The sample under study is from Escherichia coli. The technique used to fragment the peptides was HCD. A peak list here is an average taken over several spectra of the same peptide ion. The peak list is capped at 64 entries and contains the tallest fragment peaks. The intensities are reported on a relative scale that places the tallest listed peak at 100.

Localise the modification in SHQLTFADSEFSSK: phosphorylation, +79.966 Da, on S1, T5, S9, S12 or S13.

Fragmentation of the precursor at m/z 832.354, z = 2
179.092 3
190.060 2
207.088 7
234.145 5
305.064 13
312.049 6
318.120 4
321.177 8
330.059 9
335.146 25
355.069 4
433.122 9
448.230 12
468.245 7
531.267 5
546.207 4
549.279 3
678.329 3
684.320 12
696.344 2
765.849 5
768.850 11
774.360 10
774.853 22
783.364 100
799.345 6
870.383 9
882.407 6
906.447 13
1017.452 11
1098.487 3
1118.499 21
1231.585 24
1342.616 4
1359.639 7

The modification is located at S1, i.e. S[+79.9663]HQLTFADSEFSSK. Looking at b(2) at 305.064, y(10) at 1118.499 and y(11) at 1231.585, the match is with S1, not with T5. Putting the modification on S1 matches b(2) at 305.064, y(10) at 1118.499 and y(11) at 1231.585; putting it on S9 does not. Supporting ion data: b(2) at 305.064, y(10) at 1118.499 and y(11) at 1231.585. Fit: S1, not S12.

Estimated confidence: 99%
What each peak is:
| m/z | ion |
|---|---|
| 207.088 | b(2)-H3PO4 |
| 234.145 | y(2) |
| 305.064 | b(2) |
| 321.177 | y(3) |
| 335.146 | b(3)-H3PO4 |
| 433.122 | b(3) |
| 448.230 | b(4)-H3PO4 |
| 468.245 | y(4) |
| 546.207 | b(4) |
| 549.279 | b(5)-H3PO4 |
| 684.320 | y(6) |
| 696.344 | b(6)-H3PO4 |
| 783.364 | precursor-H3PO4++ |
| 799.345 | y(7) |
| 870.383 | y(8) |
| 882.407 | b(8)-H3PO4 |
| 1017.452 | y(9) |
| 1098.487 | b(10)-H3PO4 |
| 1118.499 | y(10) |
| 1231.585 | y(11) |
| 1342.616 | y(12)-NH3 |
| 1359.639 | y(12) |